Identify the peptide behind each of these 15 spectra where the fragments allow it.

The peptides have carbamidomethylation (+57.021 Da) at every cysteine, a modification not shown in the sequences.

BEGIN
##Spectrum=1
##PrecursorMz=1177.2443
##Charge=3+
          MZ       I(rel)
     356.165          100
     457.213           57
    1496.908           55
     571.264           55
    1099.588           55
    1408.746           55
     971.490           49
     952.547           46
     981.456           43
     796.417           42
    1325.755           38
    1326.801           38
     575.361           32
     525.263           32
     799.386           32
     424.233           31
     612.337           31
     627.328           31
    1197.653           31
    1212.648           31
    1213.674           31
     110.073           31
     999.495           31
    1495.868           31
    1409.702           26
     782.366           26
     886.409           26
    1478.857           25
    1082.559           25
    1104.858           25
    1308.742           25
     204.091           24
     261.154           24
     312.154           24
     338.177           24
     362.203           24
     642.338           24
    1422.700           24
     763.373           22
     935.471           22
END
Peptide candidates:
1) FAHTNVESLVNEYDDNGEGIILFRPSHLTNK: 90%
Precursor error: -4.6 ppm
Neutral mass: 3528.711 Da
Stretches of unproven order: F1-H3, V6-E7, V10-E18, G19-I20, P25-S26, H27-L28, N30-K31
Peak assignments: y2 (261.154), y3 (362.203), y5 (612.337), y7 (796.417), y8 (952.547), y9 (1099.588), y11 (1325.755), y13 (1495.868), b3 (356.165), b4 (457.213), b5 (571.264), b7 (799.386), b8 (886.409), b9 (999.495), y9-17 (1082.559), y11-17 (1308.742), y13-17 (1478.857), a9 (971.490), immonium H (110.073)

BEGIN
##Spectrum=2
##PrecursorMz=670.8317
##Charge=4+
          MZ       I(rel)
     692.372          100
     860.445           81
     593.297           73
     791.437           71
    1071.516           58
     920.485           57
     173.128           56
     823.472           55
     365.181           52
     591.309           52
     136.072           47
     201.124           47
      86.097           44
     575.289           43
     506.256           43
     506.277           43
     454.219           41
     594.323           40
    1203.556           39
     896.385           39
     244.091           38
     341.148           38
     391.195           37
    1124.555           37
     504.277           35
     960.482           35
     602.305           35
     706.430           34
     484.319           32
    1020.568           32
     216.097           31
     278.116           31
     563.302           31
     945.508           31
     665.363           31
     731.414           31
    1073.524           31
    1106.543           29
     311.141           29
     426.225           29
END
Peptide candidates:
1) TDGSFVVHDIPSGSYVVEVVSPAYR: 90%
Precursor error: -7.6 ppm
Neutral mass: 2679.298 Da
Stretches of unproven order: D2-I10, P11-V17, P22-R25
Peak assignments: y4 (506.277), y5 (593.297), y6 (692.372), y7 (791.437), y8 (920.485), y24^3+ (860.445), b10 (1071.516), y5-18 (575.289), immonium L/I (86.097)

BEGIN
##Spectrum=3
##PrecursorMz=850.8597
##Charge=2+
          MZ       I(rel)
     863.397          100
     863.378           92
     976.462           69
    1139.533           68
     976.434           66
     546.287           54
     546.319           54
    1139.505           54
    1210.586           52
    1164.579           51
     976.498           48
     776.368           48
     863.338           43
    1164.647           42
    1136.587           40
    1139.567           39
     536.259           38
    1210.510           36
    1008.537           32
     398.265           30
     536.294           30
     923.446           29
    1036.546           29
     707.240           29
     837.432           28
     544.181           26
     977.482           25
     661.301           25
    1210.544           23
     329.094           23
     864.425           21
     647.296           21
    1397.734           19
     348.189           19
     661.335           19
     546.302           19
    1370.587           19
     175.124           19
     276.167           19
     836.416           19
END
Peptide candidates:
1) GSEGCAYLSDDGAATAR: 99%
Precursor error: -3.5 ppm
Neutral mass: 1699.705 Da
Stretches of unproven order: G1-G4, G12-R17
Peak assignments: y6 (546.302), y7 (661.335), y8 (776.368), y9 (863.378), y10 (976.462), y11 (1139.533), y12 (1210.586), y13 (1370.587), b6-18 (544.181), b7-18 (707.240)

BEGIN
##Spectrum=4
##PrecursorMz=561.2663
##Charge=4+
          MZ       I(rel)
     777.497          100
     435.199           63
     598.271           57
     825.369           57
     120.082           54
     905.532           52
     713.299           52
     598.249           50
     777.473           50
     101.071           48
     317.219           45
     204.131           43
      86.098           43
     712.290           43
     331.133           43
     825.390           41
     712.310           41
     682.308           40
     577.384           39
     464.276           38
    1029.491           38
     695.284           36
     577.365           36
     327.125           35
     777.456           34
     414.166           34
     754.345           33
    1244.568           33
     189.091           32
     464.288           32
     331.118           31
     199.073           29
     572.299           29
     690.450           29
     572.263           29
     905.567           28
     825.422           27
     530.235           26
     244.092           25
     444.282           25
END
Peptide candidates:
1) SDQLQQAVQSQGFINYCQK: 90%
Precursor error: -5.5 ppm
Neutral mass: 2241.036 Da
Stretches of unproven order: S1-Q3, L4-Q5, Q6-Q9, S10-Q11, G12-F13, C17-K19
Peak assignments: y3 (435.199), y4 (598.271), y5 (712.310), y6 (825.390), y8 (1029.491), y10 (1244.568), b3 (331.118), b5 (572.263), y5-17 (695.284), b6-18 (682.308), b7-17 (754.345), immonium L/I (86.098), immonium Q (101.071), immonium F (120.082)

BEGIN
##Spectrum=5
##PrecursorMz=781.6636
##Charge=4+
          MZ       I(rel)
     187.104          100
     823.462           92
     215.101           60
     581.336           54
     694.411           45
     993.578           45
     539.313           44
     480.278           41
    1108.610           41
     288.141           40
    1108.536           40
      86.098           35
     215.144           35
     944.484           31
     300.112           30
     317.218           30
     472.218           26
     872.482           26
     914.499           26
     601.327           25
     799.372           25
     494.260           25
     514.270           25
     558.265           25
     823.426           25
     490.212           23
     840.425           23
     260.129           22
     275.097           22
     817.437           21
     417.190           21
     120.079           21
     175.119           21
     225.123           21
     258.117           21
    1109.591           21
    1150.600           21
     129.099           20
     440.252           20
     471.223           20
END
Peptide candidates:
1) DVTDTTALITWFKPLAEIDGIELTYGIK: 90%
Precursor error: -5.6 ppm
Neutral mass: 3122.625 Da
Stretches of unproven order: D1-V2, T3-I18, G20-I21, G26-K28
Peak assignments: y3 (317.218), y4 (480.278), y5 (581.336), y6 (694.411), y7 (823.462), y9 (993.578), y10 (1108.610), b2 (215.101), b8-18 (799.372), a2 (187.104), immonium L/I (86.098), immonium F (120.079)

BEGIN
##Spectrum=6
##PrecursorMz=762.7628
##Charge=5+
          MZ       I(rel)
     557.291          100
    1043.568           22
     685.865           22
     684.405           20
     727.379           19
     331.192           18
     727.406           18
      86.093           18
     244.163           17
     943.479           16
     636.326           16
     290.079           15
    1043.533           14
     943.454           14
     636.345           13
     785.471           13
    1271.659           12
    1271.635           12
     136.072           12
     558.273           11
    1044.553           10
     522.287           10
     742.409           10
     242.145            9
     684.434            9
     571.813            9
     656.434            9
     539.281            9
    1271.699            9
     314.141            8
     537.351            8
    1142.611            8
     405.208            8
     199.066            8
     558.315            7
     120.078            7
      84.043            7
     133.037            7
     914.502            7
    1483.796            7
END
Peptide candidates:
1) IRPLGFTEEVEVILQYICECECQSEGIPESPK: 90%
Precursor error: -5.8 ppm
Neutral mass: 3808.778 Da
Stretches of unproven order: I1-G5, F6-T7, L14-Q23, S24-E25, G26-I27, P28-E29, P31-K32
Peak assignments: y2 (244.163), y3 (331.192), y5 (557.291), y7 (727.406), y9 (943.479), b5 (537.351), b7 (785.471), b8 (914.502), b9 (1043.568), b9^2+ (522.287), b10 (1142.611), b10^2+ (571.813), b11 (1271.659), b11^2+ (636.326), b12^2+ (685.865), b13 (1483.796), b13^2+ (742.409), y5-18 (539.281), int. CE (290.079), immonium L/I (86.093), immonium F (120.078)

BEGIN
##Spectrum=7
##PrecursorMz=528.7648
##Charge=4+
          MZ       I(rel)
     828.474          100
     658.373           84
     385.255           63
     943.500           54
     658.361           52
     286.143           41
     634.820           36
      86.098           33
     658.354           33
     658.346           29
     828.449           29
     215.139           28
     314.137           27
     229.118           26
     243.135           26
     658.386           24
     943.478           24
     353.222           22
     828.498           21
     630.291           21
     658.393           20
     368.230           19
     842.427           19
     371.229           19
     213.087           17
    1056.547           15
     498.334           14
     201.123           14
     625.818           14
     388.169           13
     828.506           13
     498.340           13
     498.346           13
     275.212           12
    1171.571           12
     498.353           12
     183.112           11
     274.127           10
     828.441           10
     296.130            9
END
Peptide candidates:
1) LEICNLTPDTLTSDTYKK: 90%
Precursor error: -7.3 ppm
Neutral mass: 2111.030 Da
Stretches of unproven order: L1-E2, I3-N5, L6-T7, T10-L11, T12-Y16
Peak assignments: y2 (275.212), y7 (842.427), y9 (1056.547), y10 (1171.571), y11^2+ (634.820), b2 (243.135), b5 (630.291), y11-18^2+ (625.818), a2 (215.139), immonium L/I (86.098)

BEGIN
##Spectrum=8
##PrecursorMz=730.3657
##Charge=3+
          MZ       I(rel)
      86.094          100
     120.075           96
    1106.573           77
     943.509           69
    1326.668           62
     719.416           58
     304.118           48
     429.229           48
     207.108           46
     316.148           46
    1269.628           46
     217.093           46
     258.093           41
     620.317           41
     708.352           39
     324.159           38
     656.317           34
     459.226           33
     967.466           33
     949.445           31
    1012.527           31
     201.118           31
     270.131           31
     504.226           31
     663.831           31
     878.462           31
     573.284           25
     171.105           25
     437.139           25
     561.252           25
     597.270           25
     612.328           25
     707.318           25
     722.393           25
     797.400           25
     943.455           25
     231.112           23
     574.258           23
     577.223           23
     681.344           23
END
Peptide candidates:
1) FSSLSDLIGYYSHVSCLLK: 90%
Precursor error: -5.6 ppm
Neutral mass: 2188.075 Da
Stretches of unproven order: F1-I8, S12-H13, V14-K19
Peak assignments: y6 (719.416), y8 (943.509), y9 (1106.573), y10 (1269.628), y11 (1326.668), y11^2+ (663.831), y18-18^2+ (1012.527)

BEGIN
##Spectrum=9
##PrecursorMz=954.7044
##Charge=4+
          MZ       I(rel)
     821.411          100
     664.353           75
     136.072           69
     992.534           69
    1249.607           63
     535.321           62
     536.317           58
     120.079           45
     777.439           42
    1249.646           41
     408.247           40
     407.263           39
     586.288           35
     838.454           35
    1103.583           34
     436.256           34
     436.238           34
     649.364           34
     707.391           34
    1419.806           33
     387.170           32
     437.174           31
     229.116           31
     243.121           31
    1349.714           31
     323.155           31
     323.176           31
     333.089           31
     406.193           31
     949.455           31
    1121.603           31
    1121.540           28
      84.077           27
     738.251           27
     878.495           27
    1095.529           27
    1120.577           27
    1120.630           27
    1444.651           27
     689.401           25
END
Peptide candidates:
1) ATPPQIVNGDQYCGDYELFVEAVEQNTLQEFLK: 90%
Precursor error: -4.0 ppm
Neutral mass: 3814.788 Da
Stretches of unproven order: A1-Q11, Y12-C13, G14-V23, E24-Q25, L28-Q29, F31-K33
Peak assignments: y3 (407.263), y4 (536.317), y6 (777.439), y7 (878.495), y8 (992.534), y10 (1249.646), b11 (1121.540), b13 (1444.651), y9-17 (1103.583), b7-18 (689.401), int. YEL (406.193), int. PPQI (436.256), int. PPQIV (535.321), int. PPQIVN (649.364), immonium F (120.079)

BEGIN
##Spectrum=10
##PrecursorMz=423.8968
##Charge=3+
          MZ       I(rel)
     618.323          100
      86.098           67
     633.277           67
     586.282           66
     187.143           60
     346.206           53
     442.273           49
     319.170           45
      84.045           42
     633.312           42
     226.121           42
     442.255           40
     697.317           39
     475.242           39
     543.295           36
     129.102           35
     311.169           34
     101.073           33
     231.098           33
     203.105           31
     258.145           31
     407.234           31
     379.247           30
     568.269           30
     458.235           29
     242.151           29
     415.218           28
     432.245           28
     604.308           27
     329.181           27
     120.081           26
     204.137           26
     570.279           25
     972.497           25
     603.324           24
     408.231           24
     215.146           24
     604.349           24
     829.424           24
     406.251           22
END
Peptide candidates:
1) QLSLPQQEAQK: 99%
Precursor error: -3.1 ppm
Neutral mass: 1268.669 Da
Stretches of unproven order: Q1-L2, P5-Q7, A9-K11
Peak assignments: y3 (346.206), y4 (475.242), b2 (242.151), b3 (329.181), b4 (442.273), y1-18 (129.102), y2-17 (258.145), y5-17 (586.282), b3-18 (311.169), a1 (101.073), immonium E-18 (84.045), immonium L/I (86.098)

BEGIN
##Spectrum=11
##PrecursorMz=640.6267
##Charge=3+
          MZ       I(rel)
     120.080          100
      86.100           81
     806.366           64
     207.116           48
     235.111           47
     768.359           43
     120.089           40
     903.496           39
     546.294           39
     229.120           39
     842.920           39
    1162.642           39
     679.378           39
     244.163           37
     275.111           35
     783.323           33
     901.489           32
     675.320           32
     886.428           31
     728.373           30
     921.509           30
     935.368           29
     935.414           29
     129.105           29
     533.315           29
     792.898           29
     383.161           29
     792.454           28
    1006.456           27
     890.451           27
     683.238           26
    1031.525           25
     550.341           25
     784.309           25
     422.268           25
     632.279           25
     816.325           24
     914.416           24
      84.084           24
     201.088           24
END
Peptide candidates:
1) QQEANETLAEMEEELR: 90%
Precursor error: +0.2 ppm
Neutral mass: 1918.858 Da
Stretches of unproven order: Q1-L8, E13-R16
Peak assignments: y4 (546.294), y5 (675.320), y6 (806.366), y7 (935.414), y8 (1006.456), b8 (914.416), b7-18 (783.323), b7-17 (784.309), a8 (886.428)

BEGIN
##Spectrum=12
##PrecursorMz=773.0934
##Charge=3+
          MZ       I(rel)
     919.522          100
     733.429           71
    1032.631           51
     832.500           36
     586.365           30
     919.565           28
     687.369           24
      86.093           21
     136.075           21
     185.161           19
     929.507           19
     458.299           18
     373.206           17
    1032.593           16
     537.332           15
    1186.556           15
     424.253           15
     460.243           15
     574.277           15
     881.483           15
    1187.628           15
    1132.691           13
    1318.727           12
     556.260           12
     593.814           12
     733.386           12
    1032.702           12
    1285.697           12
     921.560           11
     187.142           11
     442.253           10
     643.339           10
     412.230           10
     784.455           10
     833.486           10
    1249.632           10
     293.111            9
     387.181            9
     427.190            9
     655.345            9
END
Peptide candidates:
1) VIAGTIDQTTGEVLSVFQAVLR: 60%
Neutral mass: 2316.258 Da
Peak assignments: y5 (586.365), y6 (733.429), y7 (832.500), y8 (919.522), y9 (1032.631), y17-18^2+ (929.507), b5-18 (424.253), b6-18 (537.332), b9-18 (881.483), a2 (185.161)

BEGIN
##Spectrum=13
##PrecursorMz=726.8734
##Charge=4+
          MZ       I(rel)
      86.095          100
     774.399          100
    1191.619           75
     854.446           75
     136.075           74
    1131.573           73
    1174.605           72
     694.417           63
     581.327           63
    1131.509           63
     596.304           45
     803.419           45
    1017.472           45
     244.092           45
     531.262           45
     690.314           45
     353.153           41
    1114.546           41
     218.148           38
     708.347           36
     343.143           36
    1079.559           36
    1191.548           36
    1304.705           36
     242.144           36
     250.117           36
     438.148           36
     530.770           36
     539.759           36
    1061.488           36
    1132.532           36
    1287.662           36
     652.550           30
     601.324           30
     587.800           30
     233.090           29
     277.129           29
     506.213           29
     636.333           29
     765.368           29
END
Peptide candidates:
1) QNIQSHLGEALIQDLINYCLSYIAK: 90%
Precursor error: -7.1 ppm
Neutral mass: 2903.464 Da
Stretches of unproven order: Q1-H6, L7-L11, Q13-D14, L15-Y18, S21-Y22, A24-K25
Peak assignments: y2 (218.148), y5 (581.327), y6 (694.417), y7 (854.446), b6 (708.347), b11 (1191.619), b11^2+ (596.304), b12 (1304.705), b14^2+ (774.399), b22^2+ (1287.662), b7-18 (803.419), b10-17 (1061.488), b10-18^2+ (530.770), b10-17^2+ (531.262), b11-17 (1174.605), b11-17^2+ (587.800), int. QD (244.092), int. NYC (438.148), immonium L/I (86.095), immonium Y (136.075)

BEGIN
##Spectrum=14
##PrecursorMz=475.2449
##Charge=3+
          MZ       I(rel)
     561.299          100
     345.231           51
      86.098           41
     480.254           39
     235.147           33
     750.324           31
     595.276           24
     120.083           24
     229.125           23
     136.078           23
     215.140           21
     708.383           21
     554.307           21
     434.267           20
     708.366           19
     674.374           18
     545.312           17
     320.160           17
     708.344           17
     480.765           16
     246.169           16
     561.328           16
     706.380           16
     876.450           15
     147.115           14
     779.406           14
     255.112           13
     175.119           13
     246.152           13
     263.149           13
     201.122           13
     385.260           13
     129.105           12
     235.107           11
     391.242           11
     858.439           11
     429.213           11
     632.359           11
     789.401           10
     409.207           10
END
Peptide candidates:
1) VYGVESDLSEVAR: 99%
Precursor error: +9.7 ppm
Neutral mass: 1422.713 Da
Stretches of unproven order: V1-G3, V4-E5, S9-E10
Peak assignments: y1 (175.119), y2 (246.152), y3 (345.231), y5 (561.299), y6 (674.374), y7 (789.401), y8 (876.450), b3 (320.160), b7 (750.324), y2-17 (229.125), y8-18 (858.439), a2 (235.147), int. LS (201.122), immonium L/I (86.098), immonium Y (136.078)

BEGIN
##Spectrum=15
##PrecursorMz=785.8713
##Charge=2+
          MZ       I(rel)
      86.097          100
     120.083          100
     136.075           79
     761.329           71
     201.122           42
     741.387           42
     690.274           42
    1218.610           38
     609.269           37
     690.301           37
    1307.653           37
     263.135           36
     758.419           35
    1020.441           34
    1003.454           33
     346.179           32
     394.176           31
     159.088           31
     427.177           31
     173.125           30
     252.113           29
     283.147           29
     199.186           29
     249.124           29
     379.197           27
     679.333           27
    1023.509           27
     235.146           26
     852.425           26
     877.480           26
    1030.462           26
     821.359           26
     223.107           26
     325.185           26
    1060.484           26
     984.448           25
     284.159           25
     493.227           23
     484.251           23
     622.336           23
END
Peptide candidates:
1) VYFTWLAPSDEDK: 90%
Precursor error: -4.5 ppm
Neutral mass: 1569.728 Da
Stretches of unproven order: V1-Y2, F3-T4, W5-L6, P8-K13
Peak assignments: y6 (690.301), y7 (761.329), y9 (1060.484), b2 (263.135), b5-18 (679.333), a2 (235.146), immonium L/I (86.097), immonium F (120.083), immonium Y (136.075)

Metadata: Derived from Homo sapiens. Deep one-shot shotgun proteome profiling of an adult human dermal fibroblast cell line using a two-meter monolithic silica C18 capillary column without prefractionation. Triplicate measurements were merged to build a customised protein database for a project on iPS cells. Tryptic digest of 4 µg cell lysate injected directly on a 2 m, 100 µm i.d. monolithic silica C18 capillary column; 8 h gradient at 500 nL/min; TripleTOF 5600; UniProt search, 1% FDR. The enzyme used for digestion was trypsin. The instrument in this experiment was TripleTOF 5600.